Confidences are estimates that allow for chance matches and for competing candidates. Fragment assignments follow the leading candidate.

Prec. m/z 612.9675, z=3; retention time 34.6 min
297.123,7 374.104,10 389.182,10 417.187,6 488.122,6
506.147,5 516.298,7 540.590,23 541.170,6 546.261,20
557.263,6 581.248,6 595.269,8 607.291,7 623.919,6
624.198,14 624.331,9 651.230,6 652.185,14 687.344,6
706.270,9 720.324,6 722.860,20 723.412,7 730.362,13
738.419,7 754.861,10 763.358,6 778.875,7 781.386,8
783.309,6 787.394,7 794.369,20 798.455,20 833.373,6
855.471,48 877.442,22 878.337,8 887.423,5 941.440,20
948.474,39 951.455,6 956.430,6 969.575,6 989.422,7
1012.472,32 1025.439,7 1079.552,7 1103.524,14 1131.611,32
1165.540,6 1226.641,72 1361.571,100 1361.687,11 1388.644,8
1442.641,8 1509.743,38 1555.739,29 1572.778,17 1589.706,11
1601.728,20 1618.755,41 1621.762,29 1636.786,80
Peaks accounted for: 516.298 [y4]; 798.455 [y7 +GKP]; 855.471 [y8 +G]; 1131.611 [y10 +YL]; 1361.687 [y12 +DD]; 754.861 [y13^2 +M(ox)]; 1636.786 [y14 +Q]; 546.261 [y14^3]; 706.270 [b6]; 722.860 [y13-64^2]; 1572.778 [y14-64]; 1618.755 [y14-18]; 607.291 [precursor-17^3]
Top candidate: TVQM(ox)DDYLGGKPVQNR (favoured, 75%)
Neutral mass: 1835.881 Da

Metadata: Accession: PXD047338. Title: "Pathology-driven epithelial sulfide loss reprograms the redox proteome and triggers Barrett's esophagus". The sample was taken from Homo sapiens. The sample: material: esophageal biopsy. Cleavage enzyme: trypsin. Instrument of acquisition: timsTOF Pro 2.